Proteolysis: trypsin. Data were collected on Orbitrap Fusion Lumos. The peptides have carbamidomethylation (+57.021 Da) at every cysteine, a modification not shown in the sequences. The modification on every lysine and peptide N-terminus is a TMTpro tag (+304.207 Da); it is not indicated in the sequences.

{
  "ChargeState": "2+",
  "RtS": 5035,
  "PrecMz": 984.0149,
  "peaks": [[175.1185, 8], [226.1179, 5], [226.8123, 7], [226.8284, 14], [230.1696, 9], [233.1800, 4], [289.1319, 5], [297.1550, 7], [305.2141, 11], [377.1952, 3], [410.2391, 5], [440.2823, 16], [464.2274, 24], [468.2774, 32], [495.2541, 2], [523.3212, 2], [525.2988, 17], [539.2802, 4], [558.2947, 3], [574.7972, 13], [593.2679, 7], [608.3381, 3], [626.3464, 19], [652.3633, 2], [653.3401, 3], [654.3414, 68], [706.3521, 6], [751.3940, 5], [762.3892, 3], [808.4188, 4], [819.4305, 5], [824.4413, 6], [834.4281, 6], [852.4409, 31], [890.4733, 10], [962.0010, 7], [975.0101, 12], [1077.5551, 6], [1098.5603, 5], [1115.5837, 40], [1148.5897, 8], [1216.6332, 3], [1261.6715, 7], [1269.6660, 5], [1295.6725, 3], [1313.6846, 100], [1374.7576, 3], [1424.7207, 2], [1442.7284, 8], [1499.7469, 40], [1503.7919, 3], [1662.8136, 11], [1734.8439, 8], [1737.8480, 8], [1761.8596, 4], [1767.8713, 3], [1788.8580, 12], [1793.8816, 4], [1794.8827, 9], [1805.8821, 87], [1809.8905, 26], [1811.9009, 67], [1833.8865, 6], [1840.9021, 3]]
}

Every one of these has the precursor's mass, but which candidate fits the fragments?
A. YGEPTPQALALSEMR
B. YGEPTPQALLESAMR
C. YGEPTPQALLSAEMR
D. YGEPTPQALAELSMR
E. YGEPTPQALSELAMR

Choose B, YGEPTPQALLESAMR. Matching the b and y ions to the spectrum gives 18 for A, 23 for B, 20 for C, 18 for D and 19 for E.

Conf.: secure
Interpreted peaks: 175.1185 y1, 377.1952 y3, 464.2274 y4, 593.2679 y5, 706.3521 y6, 819.4305 y7, 890.4733 y8, 1115.5837 y10, 558.2947 y10^2, 1216.6332 y11, 1313.6846 y12, 1442.7284 y13, 1499.7469 y14, 468.2774 b1, 525.2988 b2, 654.3414 b3, 751.3940 b4, 852.4409 b5, 1077.5551 b7, 1148.5897 b8, 1261.6715 b9, 1374.7576 b10, 1503.7919 b11, 289.1319 y2-NH3, 1098.5603 y10-NH3, 1295.6725 y12-H2O, 1424.7207 y13-H2O, 834.4281 b5-H2O, 440.2823 a1, 626.3464 a3, 824.4413 a5, 975.0101 prec-H2O^2, 226.1179 internal PQ, 297.1550 internal PQA, 410.2391 internal PQAL, 495.2541 internal PTPQA, 523.3212 internal PQALL, 608.3381 internal PTPQAL, 652.3633 internal PQALLE, 305.2141 whole tag